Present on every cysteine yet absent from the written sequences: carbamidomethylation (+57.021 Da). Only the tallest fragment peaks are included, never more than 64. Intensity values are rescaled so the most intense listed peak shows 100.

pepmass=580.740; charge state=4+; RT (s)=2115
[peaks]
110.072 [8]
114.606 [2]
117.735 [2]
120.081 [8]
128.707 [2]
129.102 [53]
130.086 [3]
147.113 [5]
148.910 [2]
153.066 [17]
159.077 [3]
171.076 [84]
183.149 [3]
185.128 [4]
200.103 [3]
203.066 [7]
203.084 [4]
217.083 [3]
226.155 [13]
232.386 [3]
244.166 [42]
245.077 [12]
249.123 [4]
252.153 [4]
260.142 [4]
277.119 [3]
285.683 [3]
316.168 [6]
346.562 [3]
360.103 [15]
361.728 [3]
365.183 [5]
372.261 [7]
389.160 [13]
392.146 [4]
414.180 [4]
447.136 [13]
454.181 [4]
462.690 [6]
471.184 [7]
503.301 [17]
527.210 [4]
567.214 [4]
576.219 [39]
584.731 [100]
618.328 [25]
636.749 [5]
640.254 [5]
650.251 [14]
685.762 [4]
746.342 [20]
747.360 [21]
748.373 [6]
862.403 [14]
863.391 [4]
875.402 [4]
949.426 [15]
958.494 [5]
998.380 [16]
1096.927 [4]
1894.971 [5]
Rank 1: [Acetyl]-EGPGEEHFEDMASDEDMKPK (0.90)
Modified residues: acetylation on the N-terminus
Elemental formula: C96H142N24O39S2
Theoretical neutral mass: 2318.9307 Da
Intensity explained: 44%
Protein: AT-rich interactive domain-containing protein 3A (ARID3A, Q99856)
Position in protein: 107-126
Precursor neutral mass: 2318.931 Da
Fragment ions: 147.11 y1 +K, 244.17 y2 +P, 372.26 y3 +K, 503.30 y4 +M, 252.15 y4 2+, 618.33 y5 +D, 747.36 y6 +E, 862.40 y7 +D, 949.43 y8 +S, 129.10 y1-H2O, 130.09 y1-NH3, 226.16 y2-H2O, 365.18 y6-H2O 2+, 454.18 b8-H2O 2+, 576.22 b10-H2O 2+, 360.10 internal-DED, 392.15 internal-FED, 414.18 internal-EHF, 447.14 internal-SDED, 110.07 imm. H, 120.08 imm. F

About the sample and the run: Material from Homo sapiens was analysed. Cleavage enzyme: trypsin. Fragmentation used: HCD.